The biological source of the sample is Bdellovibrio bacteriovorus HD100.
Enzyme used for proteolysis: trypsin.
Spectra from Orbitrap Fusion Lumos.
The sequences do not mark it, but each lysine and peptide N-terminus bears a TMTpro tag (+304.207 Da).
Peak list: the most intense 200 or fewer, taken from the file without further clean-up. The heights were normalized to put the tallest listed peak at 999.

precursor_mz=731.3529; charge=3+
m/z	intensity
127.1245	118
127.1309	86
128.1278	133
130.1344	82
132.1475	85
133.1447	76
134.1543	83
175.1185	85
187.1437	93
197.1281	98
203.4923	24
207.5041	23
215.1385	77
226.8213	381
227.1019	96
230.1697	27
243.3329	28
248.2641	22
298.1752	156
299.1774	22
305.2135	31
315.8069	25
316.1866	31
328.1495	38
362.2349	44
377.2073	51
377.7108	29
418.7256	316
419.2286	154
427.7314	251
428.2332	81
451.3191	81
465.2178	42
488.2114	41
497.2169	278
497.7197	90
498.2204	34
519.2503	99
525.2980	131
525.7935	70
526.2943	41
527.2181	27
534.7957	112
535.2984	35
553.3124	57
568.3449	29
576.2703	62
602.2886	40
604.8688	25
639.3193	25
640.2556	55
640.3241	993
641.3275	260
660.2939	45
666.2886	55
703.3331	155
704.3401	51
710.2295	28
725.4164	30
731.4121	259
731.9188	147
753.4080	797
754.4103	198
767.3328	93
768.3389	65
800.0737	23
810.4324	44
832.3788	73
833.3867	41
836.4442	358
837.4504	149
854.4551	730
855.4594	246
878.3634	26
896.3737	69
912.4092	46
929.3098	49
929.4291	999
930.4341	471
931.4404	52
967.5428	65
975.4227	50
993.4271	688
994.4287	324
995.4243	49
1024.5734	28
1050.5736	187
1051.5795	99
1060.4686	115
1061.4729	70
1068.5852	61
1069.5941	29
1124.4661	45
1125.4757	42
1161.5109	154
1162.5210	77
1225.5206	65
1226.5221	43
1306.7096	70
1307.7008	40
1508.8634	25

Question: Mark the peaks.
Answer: 929.43 (y8-CH4SO+) | 640.32 (b3+) | 753.41 (b4+) | 854.46 (b5+) | 993.43 (y8+) | 930.43 (y8-CH4SO+ isotope) | 836.44 (b5-H2O+) | 994.43 (y8+ isotope) | 497.22 (y8++) | 641.33 (b3+ isotope) | 855.46 (b5+ isotope) | 754.41 (b4+ isotope) | 1050.57 (b7-H2O+) | 298.18 (internal TLT-H2O) | 703.33 (y6-CH4SO+) | 1161.51 (y10-CH4SO+) | 837.45 (b5-H2O+ isotope) | 128.13 (tag reporter) | 525.30 (b2+) | 127.12 (tag reporter) | 1060.47 (y9-CH4SO+) | 1051.58 (b7-H2O+ isotope) | 519.25 (y4+) | 197.13 (internal IT-H2O) | 227.10 (internal PE) | 767.33 (y6+) | 187.14 (internal IT-CO) | 497.72 (y8++ isotope) | 127.13 (tag reporter) | 175.12 (y1+) | 132.15 (tag reporter) | 134.15 (tag reporter) | 130.13 (tag reporter) | 1162.52 (y10-CH4SO+ isotope) | 215.14 (internal IT) | 133.14 (tag reporter) | 832.38 (y7-CH4SO+) | 1061.47 (y9-CH4SO+ isotope) | 896.37 (y7+) | 1225.52 (y10+) | 768.34 (y6+ isotope) | 967.54 (b6+) | 1068.59 (b7+) | 666.29 (y5+) | 931.44 (y8-CH4SO+ 2nd isotope) | 704.34 (y6-CH4SO+ isotope) | 975.42 (y8-H2O+) | 995.42 (y8+ 2nd isotope) | 1124.47 (y9+) | 362.23 (b1+) | 1226.52 (y10+ isotope) | 465.22 (y8-CH4SO++) | 1125.48 (y9+ isotope) | 488.21 (y8-H2O++) | 833.39 (y7-CH4SO+ isotope) | 602.29 (y5-CH4SO+) | 328.15 (internal PET) | 498.22 (y8++ 2nd isotope) | 305.21 (whole tag) | 316.19 (internal TLT) | 725.42 (a4+) | 1069.59 (b7+ isotope) | 878.36 (y7-H2O+) | 299.18 (internal TLT-H2O isotope)

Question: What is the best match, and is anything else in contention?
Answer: GYDITLTMPETM[Oxidation]SQER
Estimated confidence: high

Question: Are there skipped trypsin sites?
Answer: Zero missed sites.